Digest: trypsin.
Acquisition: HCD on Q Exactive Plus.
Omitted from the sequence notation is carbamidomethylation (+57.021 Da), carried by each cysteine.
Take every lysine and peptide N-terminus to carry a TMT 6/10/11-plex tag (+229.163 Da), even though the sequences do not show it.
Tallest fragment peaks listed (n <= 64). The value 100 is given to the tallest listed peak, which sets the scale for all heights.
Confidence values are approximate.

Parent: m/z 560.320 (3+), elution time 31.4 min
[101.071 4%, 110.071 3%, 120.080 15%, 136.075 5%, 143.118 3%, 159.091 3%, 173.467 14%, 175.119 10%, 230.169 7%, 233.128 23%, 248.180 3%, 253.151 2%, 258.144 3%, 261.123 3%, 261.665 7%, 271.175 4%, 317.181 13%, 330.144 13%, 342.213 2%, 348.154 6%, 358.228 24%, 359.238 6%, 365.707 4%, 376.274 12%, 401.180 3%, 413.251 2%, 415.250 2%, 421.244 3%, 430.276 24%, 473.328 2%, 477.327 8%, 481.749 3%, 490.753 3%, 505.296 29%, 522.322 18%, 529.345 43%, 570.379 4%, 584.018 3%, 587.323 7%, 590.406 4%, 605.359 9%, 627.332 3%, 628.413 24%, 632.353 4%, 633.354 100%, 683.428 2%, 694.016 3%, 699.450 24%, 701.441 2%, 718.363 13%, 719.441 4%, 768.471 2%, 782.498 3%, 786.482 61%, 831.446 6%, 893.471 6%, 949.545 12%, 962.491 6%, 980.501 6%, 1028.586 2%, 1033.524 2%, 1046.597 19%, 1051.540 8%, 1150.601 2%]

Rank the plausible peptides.
QFQPYSAVVAALR, near certain, 99%

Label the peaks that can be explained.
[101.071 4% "immonium Q", 110.071 3% "?", 120.080 15% "immonium F", 136.075 5% "immonium Y", 143.118 3% "?", 159.091 3% "?", 173.467 14% "?", 175.119 10% "y1", 230.169 7% "intact tag", 233.128 23% "PY-CO internal", 248.180 3% "?", 253.151 2% "?", 258.144 3% "SAV internal", 261.123 3% "PY internal", 261.665 7% "?", 271.175 4% "y2-NH3", 317.181 13% "?", 330.144 13% "PYS-H2O internal", 342.213 2% "y3-NH3", 348.154 6% "PYS internal", 358.228 24% "b1", 359.238 6% "y3", 365.707 4% "?", 376.274 12% "?", 401.180 3% "?", 413.251 2% "y4-NH3", 415.250 2% "?", 421.244 3% "?", 430.276 24% "y4", 473.328 2% "?", 477.327 8% "?", 481.749 3% "?", 490.753 3% "?", 505.296 29% "b2", 522.322 18% "?", 529.345 43% "y5", 570.379 4% "?", 584.018 3% "?", 587.323 7% "?", 590.406 4% "?", 605.359 9% "a3", 627.332 3% "?", 628.413 24% "y6", 632.353 4% "?", 633.354 100% "b3", 683.428 2% "?", 694.016 3% "?", 699.450 24% "y7", 701.441 2% "?", 718.363 13% "?", 719.441 4% "?", 768.471 2% "y8-H2O", 782.498 3% "?", 786.482 61% "y8", 831.446 6% "?", 893.471 6% "b5", 949.545 12% "y9", 962.491 6% "b6-H2O", 980.501 6% "b6", 1028.586 2% "y10-H2O", 1033.524 2% "b7-H2O", 1046.597 19% "y10", 1051.540 8% "b7", 1150.601 2% "b8"]

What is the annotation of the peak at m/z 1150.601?
Ion: b8. m/z: 1150.601. Corresponds to the first 8 residues (QFQPYSAV), charge 1+.